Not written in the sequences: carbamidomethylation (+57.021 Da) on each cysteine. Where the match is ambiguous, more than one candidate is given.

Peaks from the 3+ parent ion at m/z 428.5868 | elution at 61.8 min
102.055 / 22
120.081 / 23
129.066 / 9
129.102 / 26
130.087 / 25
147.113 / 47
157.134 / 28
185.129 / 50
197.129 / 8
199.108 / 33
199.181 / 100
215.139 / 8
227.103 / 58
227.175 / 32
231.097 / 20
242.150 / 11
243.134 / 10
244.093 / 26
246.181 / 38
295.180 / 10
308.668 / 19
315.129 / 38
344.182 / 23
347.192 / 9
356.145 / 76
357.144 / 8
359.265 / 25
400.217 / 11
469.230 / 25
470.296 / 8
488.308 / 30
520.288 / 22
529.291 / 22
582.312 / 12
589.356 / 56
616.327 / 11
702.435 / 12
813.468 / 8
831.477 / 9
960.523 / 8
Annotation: 199.181 is a(2), 356.145 is internal-PEE, 227.103 is internal-PE, 589.356 is y(5), 147.113 is y(1), 246.181 is y(2), 199.108 is internal-PE-CO, 227.175 is b(2), 488.308 is y(4), 129.102 is y(1)-H2O, 130.087 is y(1)-NH3, 359.265 is y(3), 469.230 is internal-LPEE, 344.182 is internal-ELT, 102.055 is E immonium, 520.288 is y(9)-H2O^2+, 529.291 is y(9)^2+, 231.097 is internal-TE, 582.312 is b(5), 702.435 is y(6), 243.134 is internal-EL, 295.180 is y(5)^2+, 831.477 is y(7), 197.129 is internal-LT-H2O, 960.523 is y(8), 215.139 is internal-LT, 470.296 is y(4)-H2O, 813.468 is y(7)-H2O
Proposed peptides: {"LLPEELTEIVK": "99%"}
Molecular formula: C59H102N12O19
Monoisotopic mass: 1282.7384 Da
Error: +0.1 ppm
Backbone bonds with an ion: 9 of 10
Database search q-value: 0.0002
Protein's organism: Psylliodes chrysocephalus
Observed mass: 1282.739 Da
Stretches of unproven order: none

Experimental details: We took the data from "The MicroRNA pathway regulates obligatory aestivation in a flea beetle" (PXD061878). Organism(s): Psylliodes chrysocephalus. Experimental condition: material: whole body, adult females (pool of 4). Proteolysis: trypsin. Fragmentation was carried out by HCD, with Q Exactive as the instrument.